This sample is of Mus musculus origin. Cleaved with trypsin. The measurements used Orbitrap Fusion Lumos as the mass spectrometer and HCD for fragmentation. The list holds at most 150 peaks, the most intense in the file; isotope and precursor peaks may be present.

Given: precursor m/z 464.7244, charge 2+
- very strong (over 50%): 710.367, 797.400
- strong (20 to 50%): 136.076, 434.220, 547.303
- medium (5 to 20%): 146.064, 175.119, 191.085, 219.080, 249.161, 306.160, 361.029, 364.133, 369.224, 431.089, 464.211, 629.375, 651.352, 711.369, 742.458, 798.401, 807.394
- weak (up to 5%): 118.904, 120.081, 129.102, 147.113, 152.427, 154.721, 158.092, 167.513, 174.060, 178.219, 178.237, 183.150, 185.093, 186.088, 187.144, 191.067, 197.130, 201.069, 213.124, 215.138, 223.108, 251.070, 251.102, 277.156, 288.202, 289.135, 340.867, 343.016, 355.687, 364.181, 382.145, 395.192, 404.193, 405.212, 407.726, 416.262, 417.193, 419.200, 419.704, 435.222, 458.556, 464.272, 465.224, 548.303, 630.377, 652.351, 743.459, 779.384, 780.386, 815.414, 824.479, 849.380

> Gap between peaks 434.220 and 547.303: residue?
Difference 113.083, in line with leucine or isoleucine (L/I) (residue mass 113.084).

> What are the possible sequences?
MSYLQMR
Match confidence: 99%
Other possibilities: nothing close

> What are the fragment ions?
797.400 [y6+], 710.367 [y5+], 547.303 [y4+], 136.076 [imm Y], 434.220 [y3+], 191.085 [a2+], 798.401 [y6+ iso1], 219.080 [b2+], 175.119 [y1+], 249.161 [int(YL-CO)], 364.133 [b3-H2O+], 711.369 [y5+ iso1], 306.160 [y2+], 779.384 [y6-H2O+], 223.108 [int(SY-CO)], 417.193 [y3-NH3+], 277.156 [int(YL)], 158.092 [y1-NH3+], 780.386 [y6-H2O+ iso1], 251.102 [int(SY)], 382.145 [b3+], 355.687 [y5++], 405.212 [int(YLQ)], 548.303 [y4+ iso1], 289.135 [y2-NH3+], 435.222 [y3+ iso1], 201.069 [b2-H2O+]

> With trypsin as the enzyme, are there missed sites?
There are none.

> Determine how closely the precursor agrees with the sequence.
From the calculated m/z, 464.7226, an error of +3.9 ppm follows.

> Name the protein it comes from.
Transmembrane protein 59 (Tmem59, Q9QY73), residues 207 to 213.

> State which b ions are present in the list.
b2 and b3.